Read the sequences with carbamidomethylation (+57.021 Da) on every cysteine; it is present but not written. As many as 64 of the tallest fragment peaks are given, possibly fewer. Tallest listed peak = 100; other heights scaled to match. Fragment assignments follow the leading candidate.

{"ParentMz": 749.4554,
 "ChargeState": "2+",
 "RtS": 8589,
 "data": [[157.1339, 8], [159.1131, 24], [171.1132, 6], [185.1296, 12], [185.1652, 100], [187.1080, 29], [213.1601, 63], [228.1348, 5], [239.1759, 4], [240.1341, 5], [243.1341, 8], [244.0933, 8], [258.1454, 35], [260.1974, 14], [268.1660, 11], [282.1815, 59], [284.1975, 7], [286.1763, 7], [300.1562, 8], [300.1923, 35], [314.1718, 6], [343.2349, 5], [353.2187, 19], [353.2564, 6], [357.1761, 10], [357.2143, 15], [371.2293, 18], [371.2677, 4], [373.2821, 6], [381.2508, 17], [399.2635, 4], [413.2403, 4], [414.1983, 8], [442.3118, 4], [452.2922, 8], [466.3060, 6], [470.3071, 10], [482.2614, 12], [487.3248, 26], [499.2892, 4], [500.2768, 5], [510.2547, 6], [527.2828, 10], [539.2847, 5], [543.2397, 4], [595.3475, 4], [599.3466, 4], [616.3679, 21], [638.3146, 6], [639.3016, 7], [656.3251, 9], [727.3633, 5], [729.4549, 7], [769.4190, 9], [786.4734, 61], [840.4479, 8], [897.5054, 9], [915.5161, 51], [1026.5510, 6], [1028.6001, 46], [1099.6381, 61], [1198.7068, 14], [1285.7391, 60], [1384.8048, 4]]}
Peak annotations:
260.1974  y2 +LK
373.2821  y3 +I
487.3248  y4 +N
616.3679  y5 +E
729.4549  y6 +I
786.4734  y7 +G
915.5161  y8 +E
1028.6001  y9 +L
1099.6381  y10 +A
1198.7068  y11 +V
1285.7391  y12 +S
1384.8048  y13 +V
213.1601  b2 +IV
300.1923  b3 +S
399.2635  b4 +V
599.3466  y5-NH3
897.5054  y8-H2O
282.1815  b3-H2O
381.2508  b4-H2O
452.2922  b5-H2O
185.1652  a2
371.2677  a4
157.1339  internal AL-CO
159.1131  internal VS-CO
171.1132  internal VA
185.1296  internal AL
187.1080  internal VS
228.1348  internal NI
240.1341  internal SVA-H2O
243.1341  internal LE
244.0933  internal EN
258.1454  internal SVA
268.1660  internal VSV-H2O
284.1975  internal VAL
286.1763  internal VSV
300.1562  internal LEG
314.1718  internal ALE
357.1761  internal IEN
357.2143  internal VSVA
371.2293  internal SVAL
413.2403  internal VALE
414.1983  internal GIEN
Interpretation: IVSVALEGIENILK (high, 99%)
Formula: C68H120N16O21
Calculated monoisotopic mass: 1496.8814 Da
Intensity explained: 85%
Cleavages seen: 12 of 13
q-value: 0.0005
Neutral mass: 1496.896 Da
Order taken from the database: L13-K14

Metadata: For digestion, trypsin was used. Source instrument: Q Exactive.